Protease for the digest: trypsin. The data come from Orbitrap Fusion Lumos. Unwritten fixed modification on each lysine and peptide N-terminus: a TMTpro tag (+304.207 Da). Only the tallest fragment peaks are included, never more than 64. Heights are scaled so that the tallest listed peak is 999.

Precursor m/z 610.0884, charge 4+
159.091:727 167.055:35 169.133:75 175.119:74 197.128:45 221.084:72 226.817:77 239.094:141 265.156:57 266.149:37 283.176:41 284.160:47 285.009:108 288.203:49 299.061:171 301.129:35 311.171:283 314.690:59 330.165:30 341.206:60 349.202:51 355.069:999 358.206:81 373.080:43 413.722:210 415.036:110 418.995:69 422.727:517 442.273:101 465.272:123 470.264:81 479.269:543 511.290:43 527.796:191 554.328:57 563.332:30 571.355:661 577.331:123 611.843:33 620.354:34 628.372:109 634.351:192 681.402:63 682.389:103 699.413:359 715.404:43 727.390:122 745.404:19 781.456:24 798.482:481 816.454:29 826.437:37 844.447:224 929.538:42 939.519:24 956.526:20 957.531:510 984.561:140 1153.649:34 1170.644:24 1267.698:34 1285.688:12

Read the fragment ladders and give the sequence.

Given a precursor m/z of 610.0884 and a charge of 4+, the neutral mass equals 2436.324 Da.

The y series goes from the C-terminus, and its starting value is water plus a proton (19.018):
y1 175.119: +156.101 = R
y2 288.203: +113.084 = L/I
y(n) 571.355: +283.152 = perhaps P + W (order unknown)
y(n) 699.413: +128.058 = Q
y(n) 798.482: +99.069 = V
y(n) 984.561: +186.079 = W
y(n) 1170.644: +186.083 = W
Going from the last y ion to the whole peptide (MH+): 1266.69 = a stretch that the mass alone does not identify

b-ion ladder, read starting at the N-terminus, from a single proton (1.007):
b1 442.273: +441.266 = H with the terminal +304.21
b(n) 628.372: +186.099 = perhaps W, or S + V (order unknown)
b(n) 715.404: +87.032 = S
b(n) 844.447: +129.043 = E
b(n) 957.531: +113.084 = L/I
b(n) 1153.649: +196.118 = perhaps P + V (order unknown)
b(n) 1267.698: +114.049 = N

What the steps support is H(186.099 Da)SEL(196.118 Da)NWWVQ(283.152 Da)LR; they leave the rest open. Any L could be I.

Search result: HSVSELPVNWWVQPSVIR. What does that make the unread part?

Gap 186.099 -> SV (186.100)
Gap 196.118 -> PV (196.121)
Gap 283.152 -> PSV (283.153)
Total: 2436.324 Da calculated, 2436.324 Da from the precursor.

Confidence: secure
Annotation:
- 175.12: y1 +R
- 288.20: y2 +I
- 571.36: y5 +PSV
- 699.41: y6 +Q
- 798.48: y7 +V
- 984.56: y8 +W
- 1170.64: y9 +W
- 442.27: b1 +H
- 265.16: b2^2 +S
- 628.37: b3 +V
- 314.69: b3^2
- 715.40: b4 +S
- 358.21: b4^2
- 844.45: b5 +E
- 422.73: b5^2
- 957.53: b6 +L
- 479.27: b6^2
- 527.80: b7^2 +P
- 1153.65: b8 +V
- 577.33: b8^2
- 1267.70: b9 +N
- 634.35: b9^2
- 727.39: b10^2 +W
- 554.33: y5-NH3
- 681.40: y6-H2O
- 682.39: y6-NH3
- 341.21: y6-H2O^2
- 781.46: y7-NH3
- 511.29: b2-H2O
- 349.20: b4-H2O^2
- 826.44: b5-H2O
- 413.72: b5-H2O^2
- 939.52: b6-H2O
- 470.26: b6-H2O^2
- 816.45: a5
- 929.54: a6
- 169.13: PV-CO internal
- 197.13: PV internal
- 266.15: PSV-H2O internal
- 284.16: PSV internal
- 301.13: NW internal
- 311.17: PVN internal
- 330.17: SEL internal
- 159.09: W immonium